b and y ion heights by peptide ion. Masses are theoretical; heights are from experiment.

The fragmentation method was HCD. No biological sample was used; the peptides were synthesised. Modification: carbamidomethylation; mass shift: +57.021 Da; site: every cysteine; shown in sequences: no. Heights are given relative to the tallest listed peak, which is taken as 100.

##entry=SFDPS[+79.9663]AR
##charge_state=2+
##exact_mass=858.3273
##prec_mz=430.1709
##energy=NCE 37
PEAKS
175.119|100 (y1);235.108|55 (b2);246.156|43 (y2);255.607|25 (y4^2);313.121|3 (y5^2);
350.135|7 (b3);413.154|5 (y3);625.234|2 (y5)

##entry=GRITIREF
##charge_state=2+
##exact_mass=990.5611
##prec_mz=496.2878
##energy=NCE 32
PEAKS
166.086|67 (y1);214.130|17 (b2);349.227|50 (b6^2);413.748|33 (b7^2);428.262|33 (b4);
451.230|17 (y3);541.346|33 (b5);564.314|17 (y4);665.362|100 (y5);778.446|83 (y6)

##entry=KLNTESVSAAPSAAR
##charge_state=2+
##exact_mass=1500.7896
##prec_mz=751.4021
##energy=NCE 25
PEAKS
175.119|4 (y1);242.186|12 (b2);356.229|6 (b3);457.277|5 (b4);501.278|45 (y5);
572.315|40 (y6);586.320|24 (b5);630.813|4 (y13^2);643.352|24 (y7);673.352|4 (b6);
730.384|100 (y8);772.420|32 (b7);829.453|32 (y9);859.452|7 (b8);916.485|84 (y10);
930.489|12 (b9);1001.526|32 (b10);1045.527|44 (y11);1146.575|31 (y12);1260.618|66 (y13);
1373.702|26 (y14)

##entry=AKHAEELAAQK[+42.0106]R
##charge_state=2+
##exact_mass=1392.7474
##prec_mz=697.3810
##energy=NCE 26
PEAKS
200.139|5 (b2);337.198|4 (b3);408.235|7 (b4);473.283|3 (y3);537.278|3 (b5);
544.320|4 (y4);597.815|100 (y10^2);615.357|10 (y5);661.862|7 (y11^2);728.441|4 (y6);
779.405|7 (b7);850.442|4 (b8);857.484|10 (y7);986.527|16 (y8);1057.564|28 (y9);
1194.623|9 (y10)

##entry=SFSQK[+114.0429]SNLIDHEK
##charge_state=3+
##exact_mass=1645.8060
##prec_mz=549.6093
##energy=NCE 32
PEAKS
147.113|5 (y1);207.111|100 (y3^2);235.108|18 (b2);276.155|4 (y2);321.166|3 (y5^2);
322.140|2 (b3);377.708|1 (y6^2);413.214|15 (y3);478.246|2 (y8^2);528.241|23 (y4);
599.315|12 (y9^2);641.325|28 (y5);663.344|2 (y10^2);692.336|3 (b5);706.860|31 (y11^2);
754.409|13 (y6);779.368|1 (b6);780.394|1 (y12^2);868.452|8 (y7);893.411|2 (b7);
955.484|16 (y8);1006.495|2 (b8);1197.622|6 (y9)

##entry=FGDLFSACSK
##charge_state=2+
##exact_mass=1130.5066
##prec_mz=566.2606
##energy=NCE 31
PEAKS
147.113|6 (y1);205.097|24 (b2);234.145|9 (y2);320.124|100 (b3);350.160|1 (y6^2);
394.175|20 (y3);433.208|8 (b4);465.213|16 (y4);552.245|60 (y5);580.277|1 (b5);
699.313|75 (y6);812.397|19 (y7);927.424|19 (y8);984.445|33 (y9)

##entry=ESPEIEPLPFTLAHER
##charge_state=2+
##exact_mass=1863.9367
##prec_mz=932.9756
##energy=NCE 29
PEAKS
175.119|5 (y1);304.162|3 (y2);314.135|4 (b3);443.177|11 (b4);485.759|8 (y8^2);
512.258|5 (y4);556.261|7 (b5);590.827|5 (y10^2);625.342|3 (y5);685.304|6 (b6);
726.389|4 (y6);824.938|18 (y14^2);868.454|1 (y15^2);895.441|1 (b8);970.510|40 (y8);
1083.595|4 (y9);1180.647|100 (y10);1309.690|38 (y11);1422.774|8 (y12);1551.817|2 (y13)